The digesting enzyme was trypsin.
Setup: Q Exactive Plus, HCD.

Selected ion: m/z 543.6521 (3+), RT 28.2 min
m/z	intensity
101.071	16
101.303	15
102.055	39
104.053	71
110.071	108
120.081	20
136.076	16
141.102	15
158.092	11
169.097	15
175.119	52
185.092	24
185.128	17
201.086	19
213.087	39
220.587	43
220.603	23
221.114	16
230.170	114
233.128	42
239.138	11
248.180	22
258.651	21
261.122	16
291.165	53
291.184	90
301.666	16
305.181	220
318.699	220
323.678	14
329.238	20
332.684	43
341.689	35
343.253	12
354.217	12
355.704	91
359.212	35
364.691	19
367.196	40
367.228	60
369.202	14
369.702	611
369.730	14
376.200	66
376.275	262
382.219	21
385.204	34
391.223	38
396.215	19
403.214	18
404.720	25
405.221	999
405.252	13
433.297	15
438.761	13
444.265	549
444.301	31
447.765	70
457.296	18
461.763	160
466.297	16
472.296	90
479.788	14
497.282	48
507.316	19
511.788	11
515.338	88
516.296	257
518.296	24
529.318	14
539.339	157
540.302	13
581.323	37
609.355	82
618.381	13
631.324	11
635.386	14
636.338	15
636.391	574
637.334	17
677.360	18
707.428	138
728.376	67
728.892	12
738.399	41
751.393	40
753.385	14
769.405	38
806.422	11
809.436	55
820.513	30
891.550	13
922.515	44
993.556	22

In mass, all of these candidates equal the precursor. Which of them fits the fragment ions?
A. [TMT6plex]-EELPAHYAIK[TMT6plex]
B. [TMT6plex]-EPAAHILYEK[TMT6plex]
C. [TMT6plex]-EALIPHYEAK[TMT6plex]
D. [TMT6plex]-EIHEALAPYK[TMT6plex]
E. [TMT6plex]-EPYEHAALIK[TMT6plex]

Option: D; peptide: [TMT6plex]-EIHEALAPYK[TMT6plex]. The counts of b and y ions that match are 2 for A, 2 for B, 2 for C, 20 for D and 2 for E.

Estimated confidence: 99%
Annotation:
immonium E: 102.055
immonium H: 110.071
immonium Y: 136.076
AP-CO internal: 141.102
AP internal: 169.097
AL internal: 185.128
EA internal: 201.086
tag ion: 230.170
PY-CO internal: 233.128
PY internal: 261.122
b3++: 305.181
y3++: 318.699
y4++: 354.217
b1: 359.212
b4++: 369.702
y1: 376.275
EALA internal: 385.204
b5-H2O++: 396.215
b5++: 405.221
a2: 444.301
b6++: 461.763
b2: 472.296
b7++: 497.282
y2: 539.339
b3: 609.355
y3-H2O: 618.381
y3: 636.391
y4: 707.428
b4: 738.399
b5: 809.436
y5: 820.513
y6: 891.550
b6: 922.515
b7: 993.556